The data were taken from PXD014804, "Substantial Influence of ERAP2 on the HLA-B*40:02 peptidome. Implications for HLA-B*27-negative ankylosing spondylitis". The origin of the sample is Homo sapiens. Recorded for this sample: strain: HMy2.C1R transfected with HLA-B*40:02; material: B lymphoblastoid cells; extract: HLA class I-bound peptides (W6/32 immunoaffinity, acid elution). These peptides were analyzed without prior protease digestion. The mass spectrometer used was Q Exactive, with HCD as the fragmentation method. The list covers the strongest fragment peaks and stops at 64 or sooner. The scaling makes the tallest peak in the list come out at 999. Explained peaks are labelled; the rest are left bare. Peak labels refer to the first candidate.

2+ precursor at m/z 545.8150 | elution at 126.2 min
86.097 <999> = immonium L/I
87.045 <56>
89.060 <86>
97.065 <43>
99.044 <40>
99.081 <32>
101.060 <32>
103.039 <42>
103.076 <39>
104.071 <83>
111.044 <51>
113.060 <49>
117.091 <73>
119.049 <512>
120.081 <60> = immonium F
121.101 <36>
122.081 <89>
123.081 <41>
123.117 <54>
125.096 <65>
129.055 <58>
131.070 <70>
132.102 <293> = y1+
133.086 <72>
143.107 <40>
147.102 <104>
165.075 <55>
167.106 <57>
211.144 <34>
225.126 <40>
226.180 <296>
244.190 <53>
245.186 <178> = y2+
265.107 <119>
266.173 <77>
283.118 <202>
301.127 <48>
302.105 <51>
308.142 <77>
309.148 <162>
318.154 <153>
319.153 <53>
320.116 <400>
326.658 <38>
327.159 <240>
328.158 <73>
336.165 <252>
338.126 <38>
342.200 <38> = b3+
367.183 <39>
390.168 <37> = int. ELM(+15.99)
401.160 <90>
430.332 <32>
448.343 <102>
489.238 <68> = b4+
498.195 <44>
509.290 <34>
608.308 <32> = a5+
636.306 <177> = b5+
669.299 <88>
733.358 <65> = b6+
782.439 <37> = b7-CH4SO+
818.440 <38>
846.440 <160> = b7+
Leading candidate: VELM(+15.99)FPLLL (99%)
Calculated mass: 1089.6144 Da; Precursor mass error: +1.0 ppm; Intensity explained: 31%; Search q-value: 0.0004; Source protein: Retinol dehydrogenase 11 (RDH11, Q8TC12); Residues: 2-10; Taxon: Homo sapiens; Order not fixed by the main ion series: V1-L3